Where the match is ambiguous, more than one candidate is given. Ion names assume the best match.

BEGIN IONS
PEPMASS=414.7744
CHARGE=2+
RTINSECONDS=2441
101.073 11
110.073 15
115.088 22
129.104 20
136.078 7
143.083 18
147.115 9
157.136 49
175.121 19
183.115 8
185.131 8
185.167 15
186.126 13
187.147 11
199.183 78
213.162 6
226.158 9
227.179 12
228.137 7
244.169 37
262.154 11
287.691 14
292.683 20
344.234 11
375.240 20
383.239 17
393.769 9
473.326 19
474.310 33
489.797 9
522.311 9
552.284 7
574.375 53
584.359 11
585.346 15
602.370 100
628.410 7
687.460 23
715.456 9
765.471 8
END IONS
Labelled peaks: y5 at 602.370; a2 at 199.183; y4 at 474.310; y5-H2O 2+ at 292.683; y3 at 375.240; y1 at 175.121; int VL-CO at 185.167; y5-NH3 at 585.346; b2 at 227.179; y2 at 262.154; immonium Q at 101.073; y5-H2O at 584.359; y6 at 715.456; int QV at 228.137; int VL at 213.162
Call: LIQVLSR [confident, 99%]
Formula: C37H69N11O10
Theoretical neutral mass: 827.5229 Da
Error: +13.7 ppm
Bond coverage: 6 of 6
Neutral mass: 827.534 Da
Stretches of unproven order: none

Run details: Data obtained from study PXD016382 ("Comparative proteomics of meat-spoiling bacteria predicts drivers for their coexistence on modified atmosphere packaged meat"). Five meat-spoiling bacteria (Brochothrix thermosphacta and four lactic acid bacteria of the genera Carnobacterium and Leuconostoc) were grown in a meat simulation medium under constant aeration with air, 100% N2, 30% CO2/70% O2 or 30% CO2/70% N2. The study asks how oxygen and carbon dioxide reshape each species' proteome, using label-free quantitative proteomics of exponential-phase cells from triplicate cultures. Sample conditions: material: bacterial cells; medium: meat simulation medium; time: exponential growth phase. The proteins were cleaved with trypsin. MS instrument: Q Exactive HF-X | fragmentation: HCD.